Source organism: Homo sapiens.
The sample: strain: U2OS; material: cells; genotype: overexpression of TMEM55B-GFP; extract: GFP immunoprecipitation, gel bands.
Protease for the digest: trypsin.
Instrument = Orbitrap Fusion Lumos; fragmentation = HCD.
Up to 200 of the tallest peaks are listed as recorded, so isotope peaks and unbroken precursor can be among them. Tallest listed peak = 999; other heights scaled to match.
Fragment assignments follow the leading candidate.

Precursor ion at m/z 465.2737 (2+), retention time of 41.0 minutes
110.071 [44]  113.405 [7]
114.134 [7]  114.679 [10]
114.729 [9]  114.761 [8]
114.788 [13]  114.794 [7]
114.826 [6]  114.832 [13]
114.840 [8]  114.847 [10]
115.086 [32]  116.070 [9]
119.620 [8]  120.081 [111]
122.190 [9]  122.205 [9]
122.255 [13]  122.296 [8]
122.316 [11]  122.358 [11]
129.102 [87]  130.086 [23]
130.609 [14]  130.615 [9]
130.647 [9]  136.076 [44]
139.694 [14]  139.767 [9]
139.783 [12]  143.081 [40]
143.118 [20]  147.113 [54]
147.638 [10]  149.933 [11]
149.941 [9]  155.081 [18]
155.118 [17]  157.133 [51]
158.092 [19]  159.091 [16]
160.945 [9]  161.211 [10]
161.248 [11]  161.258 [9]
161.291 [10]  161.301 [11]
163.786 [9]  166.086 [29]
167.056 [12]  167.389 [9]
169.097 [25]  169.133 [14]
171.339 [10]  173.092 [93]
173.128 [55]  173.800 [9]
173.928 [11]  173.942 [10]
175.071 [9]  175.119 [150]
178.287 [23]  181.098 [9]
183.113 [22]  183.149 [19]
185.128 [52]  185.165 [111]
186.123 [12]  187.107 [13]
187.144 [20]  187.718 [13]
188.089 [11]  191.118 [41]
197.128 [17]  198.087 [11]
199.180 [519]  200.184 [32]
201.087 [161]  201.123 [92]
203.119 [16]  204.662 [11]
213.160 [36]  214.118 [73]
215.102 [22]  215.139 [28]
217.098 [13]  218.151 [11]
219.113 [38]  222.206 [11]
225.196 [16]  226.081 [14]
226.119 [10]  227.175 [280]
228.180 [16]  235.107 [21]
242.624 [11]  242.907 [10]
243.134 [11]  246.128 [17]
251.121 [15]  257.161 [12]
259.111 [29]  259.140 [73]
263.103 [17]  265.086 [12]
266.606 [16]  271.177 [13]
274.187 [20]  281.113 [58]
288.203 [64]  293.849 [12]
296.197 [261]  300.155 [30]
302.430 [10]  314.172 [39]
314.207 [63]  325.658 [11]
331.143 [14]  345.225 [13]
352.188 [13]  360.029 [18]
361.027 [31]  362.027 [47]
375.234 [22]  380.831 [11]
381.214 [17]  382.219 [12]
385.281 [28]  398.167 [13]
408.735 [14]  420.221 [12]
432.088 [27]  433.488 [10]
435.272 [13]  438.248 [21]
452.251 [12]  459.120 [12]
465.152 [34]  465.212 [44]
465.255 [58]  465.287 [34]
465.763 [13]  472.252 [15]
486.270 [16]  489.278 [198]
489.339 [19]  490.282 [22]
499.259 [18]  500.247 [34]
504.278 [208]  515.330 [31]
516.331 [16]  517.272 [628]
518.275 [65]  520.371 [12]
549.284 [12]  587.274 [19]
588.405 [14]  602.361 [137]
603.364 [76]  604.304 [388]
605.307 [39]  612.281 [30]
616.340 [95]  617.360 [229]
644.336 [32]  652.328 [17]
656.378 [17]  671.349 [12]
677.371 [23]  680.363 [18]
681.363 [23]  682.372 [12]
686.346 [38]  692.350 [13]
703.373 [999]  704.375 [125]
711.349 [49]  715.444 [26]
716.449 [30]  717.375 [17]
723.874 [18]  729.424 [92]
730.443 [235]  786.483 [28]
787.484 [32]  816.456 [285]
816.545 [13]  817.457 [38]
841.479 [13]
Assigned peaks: 158.09 y1-NH3, 175.12 y1, 199.18 a2, 200.18 a2 M+1, 227.18 b2, 228.18 b2 M+1, 271.18 y2-NH3, 288.20 y2, 352.19 y6++, 375.23 y3, 408.74 y7++, 472.25 y4-NH3, 489.28 y4, 490.28 y4 M+1, 587.27 y5-NH3, 604.30 y5, 605.31 y5 M+1, 686.35 y6-NH3, 703.37 y6, 704.38 y6 M+1, 816.46 y7, 817.46 y7 M+1
Best match: LLVDNSIR - 99%
Modifications: none | Calculated mass: 928.5342 Da | Precursor mass error: -1.4 ppm | Share of listed intensity explained: 37% | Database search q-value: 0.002 | Protein match: Caspase recruitment domain-containing protein 8 (CARD8, Q9Y2G2) | Residues: 42-49 | Observed mass: 928.533 Da | Residues whose order the peaks leave open: none